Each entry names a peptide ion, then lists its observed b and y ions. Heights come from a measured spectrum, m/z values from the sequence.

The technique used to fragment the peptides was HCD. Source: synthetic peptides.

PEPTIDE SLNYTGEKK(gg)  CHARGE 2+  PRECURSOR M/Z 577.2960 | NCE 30
201.123=46 = b2
261.156=12 = y1
315.166=37 = b3
389.251=20 = y2
420.217=6 = y6++
477.238=9 = y7++
478.230=9 = b4
518.293=11 = y3
533.780=2 = y8++
575.315=55 = y4
579.277=6 = b5
676.362=100 = y5
839.426=57 = y6
953.469=71 = y7

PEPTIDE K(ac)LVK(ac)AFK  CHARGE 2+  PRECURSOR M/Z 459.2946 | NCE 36
147.113=43 = y1
284.197=61 = b2
294.181=55 = y2
365.218=68 = y3
383.265=71 = b3
535.324=100 = y4
553.371=4 = b4
624.408=4 = b5
634.392=86 = y5
747.476=91 = y6

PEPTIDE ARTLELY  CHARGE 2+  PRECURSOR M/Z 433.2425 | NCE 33
182.081=46 = y1
228.146=3 = b2
295.165=5 = y2
329.193=3 = b3
442.277=12 = b4
571.320=100 = b5
684.404=22 = b6

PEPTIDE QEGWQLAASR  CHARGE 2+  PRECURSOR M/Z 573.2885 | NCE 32
175.119=13 = y1
258.108=20 = b2
262.151=18 = y2
315.130=10 = b3
323.188=1 = y6++
333.188=37 = y3
404.225=88 = y4
416.227=1 = y7++
501.209=8 = b4
517.309=100 = y5
645.368=98 = y6
831.447=16 = y7
884.426=2 = b8
888.469=90 = y8
1017.511=14 = y9

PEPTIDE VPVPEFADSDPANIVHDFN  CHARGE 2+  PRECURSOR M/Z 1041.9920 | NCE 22
197.128=12 = b2
296.197=17 = b3
393.250=1 = b4
522.292=5 = b5
532.215=21 = y4
631.283=9 = y5
669.361=4 = b6
740.398=4 = b7
744.367=2 = y6
844.918=17 = b16++
855.425=10 = b8
858.410=3 = y7
894.397=100 = y16++
902.431=25 = b17++
942.457=1 = b9
943.931=14 = y17++
975.965=40 = b18++
992.458=14 = y18++
1026.500=41 = y9
1057.484=35 = b10
1141.527=2 = y10
1225.573=2 = b12
1228.559=8 = y11
1339.616=2 = b13
1343.586=3 = y12
1414.623=3 = y13
1452.701=3 = b14
1551.769=7 = b15
1561.692=2 = y14
1787.787=7 = y16
1886.856=2 = y17

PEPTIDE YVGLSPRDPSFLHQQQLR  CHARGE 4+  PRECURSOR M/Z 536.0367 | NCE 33
175.119=6 = y1
263.139=8 = b2
288.203=2 = y2
320.160=2 = b3
405.222=22 = y6++
416.262=4 = y3
461.764=3 = y7++
535.299=2 = y8++
541.290=3 = y13+++
544.320=14 = y4
570.301=6 = y14+++
578.815=2 = y9++
607.995=2 = y15+++
627.003=63 = y16+++
627.341=100 = y10++
660.025=14 = y17+++
672.379=33 = y5
809.438=25 = y6
811.432=8 = y13++
854.948=5 = y14++
922.522=4 = y7
940.000=3 = y16++
1072.542=2 = b10

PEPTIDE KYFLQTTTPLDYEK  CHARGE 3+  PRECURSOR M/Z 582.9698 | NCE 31
147.113=20 = y1
276.155=4 = y2
292.166=6 = b2
340.692=6 = b5++
382.695=60 = y6++
391.216=2 = b6++
433.219=11 = y7++
439.219=23 = y3
492.263=1 = b8++
552.318=24 = b4
554.246=21 = y4
667.330=14 = y5
680.377=13 = b5
764.383=100 = y6
781.424=9 = b6
865.430=25 = y7
882.472=5 = b7
966.478=8 = y8
983.520=4 = b8
1067.526=5 = y9

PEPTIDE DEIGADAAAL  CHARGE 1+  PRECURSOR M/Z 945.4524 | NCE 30
132.102=3 = y1
203.139=11 = y2
245.077=100 = b2
358.161=51 = b3
415.182=36 = b4
486.219=33 = b5
601.246=35 = b6
672.284=60 = b7
743.321=41 = b8
814.358=15 = b9

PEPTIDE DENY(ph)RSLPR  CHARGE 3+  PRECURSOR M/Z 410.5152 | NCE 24
136.589=2 = y2++
175.119=3 = y1
245.077=9 = b2
272.172=33 = y2
314.698=2 = y5++
385.256=1 = y3
423.145=1 = b6++
436.213=21 = y6++
472.288=2 = y4
493.234=100 = y7++
557.756=7 = y8++

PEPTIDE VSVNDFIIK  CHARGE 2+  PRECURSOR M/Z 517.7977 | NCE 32
147.113=17 = y1
187.108=57 = b2
260.197=23 = y2
373.281=15 = y3
424.747=3 = y7++
520.349=21 = y4
635.376=17 = y5
749.419=79 = y6
848.488=68 = y7
935.520=100 = y8